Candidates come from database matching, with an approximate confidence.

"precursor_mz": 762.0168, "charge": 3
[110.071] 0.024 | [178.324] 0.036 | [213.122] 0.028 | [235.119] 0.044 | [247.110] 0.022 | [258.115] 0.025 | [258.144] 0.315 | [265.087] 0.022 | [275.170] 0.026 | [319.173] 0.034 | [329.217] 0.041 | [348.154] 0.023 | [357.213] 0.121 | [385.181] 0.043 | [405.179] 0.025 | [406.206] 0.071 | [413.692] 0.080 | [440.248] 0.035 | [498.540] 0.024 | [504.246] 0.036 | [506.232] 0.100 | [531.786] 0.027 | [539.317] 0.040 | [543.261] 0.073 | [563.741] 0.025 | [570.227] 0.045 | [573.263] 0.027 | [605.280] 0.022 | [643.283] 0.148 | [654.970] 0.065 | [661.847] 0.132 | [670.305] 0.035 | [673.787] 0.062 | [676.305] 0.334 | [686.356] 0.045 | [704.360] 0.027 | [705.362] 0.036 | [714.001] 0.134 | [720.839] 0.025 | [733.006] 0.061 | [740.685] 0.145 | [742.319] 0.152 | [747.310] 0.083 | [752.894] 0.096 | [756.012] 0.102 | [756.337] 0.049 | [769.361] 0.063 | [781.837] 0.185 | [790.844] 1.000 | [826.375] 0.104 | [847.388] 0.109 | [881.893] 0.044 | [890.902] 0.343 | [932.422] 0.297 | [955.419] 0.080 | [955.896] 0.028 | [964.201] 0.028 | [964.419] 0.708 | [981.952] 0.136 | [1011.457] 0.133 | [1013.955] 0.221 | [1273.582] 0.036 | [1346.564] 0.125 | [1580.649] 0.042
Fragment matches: imm H at 110.071 | internal PH at 235.119 | internal VM(+15.99) at 247.110 | b3 at 258.144 | y3 at 319.173 | a4 at 329.217 | b4 at 357.213 | y7^2 at 385.181 | y8-NH3^2 at 405.179 | y4 at 406.206 | y8^2 at 413.692 | b5-CH4SO at 440.248 | b5 at 504.246 | y10^2 at 506.232 | y5 at 543.261 | y11^2 at 563.741 | internal PHGYD at 570.227 | b6-H2O at 573.263 | y13^2 at 673.787 | y19^3 at 676.305 | b7-H2O at 686.356 | b7 at 704.360 | y20^3 at 714.001 | b14-H2O^2 at 720.839 | y21^3 at 733.006 | p-CH4SO^3 at 740.685 | y14^2 at 742.319 | p-H2O^3 at 756.012 | p-NH3^3 at 756.337 | y7 at 769.361 | y15-H2O^2 at 781.837 | y15^2 at 790.844 | y8 at 826.375 | y16^2 at 847.388 | y17-H2O^2 at 881.893 | y17^2 at 890.902 | y18-CH4SO^2 at 932.422 | y18-H2O^2 at 955.419 | y18-NH3^2 at 955.896 | y18^2 at 964.419 | y19-CH4SO^2 at 981.952 | y10 at 1011.457 | y19^2 at 1013.955 | b12 at 1273.582 | y13 at 1346.564
Rank 1: SGLVM(+15.99)SLPHGYDGQGPEHSSGR
How sure: firm, 99%
Mods: oxidation on M5 | Calculated monoisotopic mass: 2283.0338 Da | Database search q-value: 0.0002 | Neutral mass: 2283.029 Da | Stretches of unproven order: G10-Y11, G13-Q14, P16-E17, S20-R22

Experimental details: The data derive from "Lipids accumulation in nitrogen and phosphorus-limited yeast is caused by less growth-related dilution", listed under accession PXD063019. Species listed for the study: Yarrowia lipolytica and Rhodotorula toruloides. Sample conditions: strain: IFO0880; material: cells; method: label-free data-dependent acquisition, Orbitrap Fusion Lumos. Protein cleavage by trypsin. Which fragmentation method? HCD.